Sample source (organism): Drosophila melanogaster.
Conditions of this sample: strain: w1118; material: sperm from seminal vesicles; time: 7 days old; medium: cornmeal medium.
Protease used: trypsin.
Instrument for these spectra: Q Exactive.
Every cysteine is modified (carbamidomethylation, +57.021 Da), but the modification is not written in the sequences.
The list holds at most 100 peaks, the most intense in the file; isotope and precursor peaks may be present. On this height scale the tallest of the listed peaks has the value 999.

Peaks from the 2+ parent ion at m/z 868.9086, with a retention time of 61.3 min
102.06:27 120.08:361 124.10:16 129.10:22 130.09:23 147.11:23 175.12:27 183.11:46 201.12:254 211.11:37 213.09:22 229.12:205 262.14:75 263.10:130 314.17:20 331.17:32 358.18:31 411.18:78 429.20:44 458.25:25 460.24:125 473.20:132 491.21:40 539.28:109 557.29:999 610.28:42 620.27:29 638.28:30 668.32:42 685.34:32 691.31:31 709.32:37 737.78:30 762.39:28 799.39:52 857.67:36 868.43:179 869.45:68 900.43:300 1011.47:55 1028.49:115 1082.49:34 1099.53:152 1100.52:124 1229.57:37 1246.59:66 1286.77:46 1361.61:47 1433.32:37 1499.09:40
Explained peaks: 147.11 y1, 262.14 y2, 460.24 y4, 557.29 y5, 685.34 y6, 799.39 y7, 900.43 y8, 1028.49 y9, 1099.53 y10, 1246.59 y11, 1361.61 y12, 229.12 b2, 491.21 b4, 638.28 b5, 709.32 b6, 129.10 y1-18, 130.09 y1-17, 539.28 y5-18, 668.32 y6-17, 1011.47 y9-17, 1082.49 y10-17, 1229.57 y11-17, 211.11 b2-18, 358.18 b3-18, 473.20 b4-18, 620.27 b5-18, 691.31 b6-18, 102.06 a1, 201.12 a2, 610.28 a5, 263.10 int. FD, 411.18 int. PPTD, 120.08 F immonium
Best match: EVFDFAQTNQPPTDK (confidence 99%)
Calculated monoisotopic mass: 1735.8053 Da | Cleavages seen: 12 of 14 | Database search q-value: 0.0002 | Species: Drosophila melanogaster | Observed mass: 1735.803 Da | Order not shown by the fragments: E1-V2, P12-T13